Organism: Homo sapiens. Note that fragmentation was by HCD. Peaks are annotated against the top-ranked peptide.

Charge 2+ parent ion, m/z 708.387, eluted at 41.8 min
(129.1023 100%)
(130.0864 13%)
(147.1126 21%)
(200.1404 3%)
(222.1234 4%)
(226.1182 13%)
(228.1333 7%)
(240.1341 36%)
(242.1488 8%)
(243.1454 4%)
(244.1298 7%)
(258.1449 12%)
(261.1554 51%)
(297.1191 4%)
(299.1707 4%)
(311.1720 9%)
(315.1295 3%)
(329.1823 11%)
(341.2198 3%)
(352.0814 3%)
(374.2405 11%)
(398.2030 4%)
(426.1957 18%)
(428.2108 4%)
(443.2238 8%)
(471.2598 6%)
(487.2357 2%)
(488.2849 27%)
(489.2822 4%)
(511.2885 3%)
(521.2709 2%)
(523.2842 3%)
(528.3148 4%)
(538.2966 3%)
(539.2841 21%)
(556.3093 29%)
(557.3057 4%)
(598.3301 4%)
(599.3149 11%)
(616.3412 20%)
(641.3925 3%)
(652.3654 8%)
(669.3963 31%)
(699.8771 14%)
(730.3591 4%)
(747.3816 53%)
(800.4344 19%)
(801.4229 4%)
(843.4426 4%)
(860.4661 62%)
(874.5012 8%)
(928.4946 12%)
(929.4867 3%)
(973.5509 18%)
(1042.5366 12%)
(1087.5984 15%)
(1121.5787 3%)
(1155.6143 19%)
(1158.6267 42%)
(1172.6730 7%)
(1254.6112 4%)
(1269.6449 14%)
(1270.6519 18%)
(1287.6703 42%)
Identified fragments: [(147.1126, "y1 +K"), (261.1554, "y2 +N"), (374.2405, "y3 +L"), (488.2849, "y4 +N"), (616.3412, "y5 +Q"), (747.3816, "y6 +M"), (860.4661, "y7 +L"), (973.5509, "y8 +L"), (1087.5984, "y9 +N"), (1158.6267, "y10 +A"), (1287.6703, "y11 +E"), (258.1449, "b2 +KE"), (329.1823, "b3 +A"), (443.2238, "b4 +N"), (556.3093, "b5 +L"), (669.3963, "b6 +L"), (800.4344, "b7 +M"), (928.4946, "b8 +Q"), (1042.5366, "b9 +N"), (1155.6143, "b10 +L"), (129.1023, "y1-H2O"), (130.0864, "y1-NH3"), (243.1454, "y2-H2O"), (244.1298, "y2-NH3"), (471.2598, "y4-NH3"), (599.3149, "y5-NH3"), (730.3591, "y6-NH3"), (843.4426, "y7-NH3"), (1270.6519, "y11-NH3"), (240.1341, "b2-H2O"), (311.1720, "b3-H2O"), (426.1957, "b4-NH3"), (538.2966, "b5-H2O"), (539.2841, "b5-NH3"), (652.3654, "b6-NH3"), (528.3148, "a5"), (699.8771, "precursor-NH3^2"), (200.1404, "internal NL-CO"), (228.1333, "internal NL"), (297.1191, "internal EAN-H2O"), (299.1707, "internal ANL"), (315.1295, "internal EAN"), (341.2198, "internal NLL"), (428.2108, "internal EANL"), (487.2357, "internal LMQN")]
Assignment: KEANLLMQNLNK, 99%
Modifications: none; Formula: C60H106N18O19S; Theoretical neutral mass: 1414.7602 Da; Backbone bonds with an ion: 11 of 11; Protein match: Beta-taxilin (TXLNB, Q8N3L3); Order not shown by the fragments: none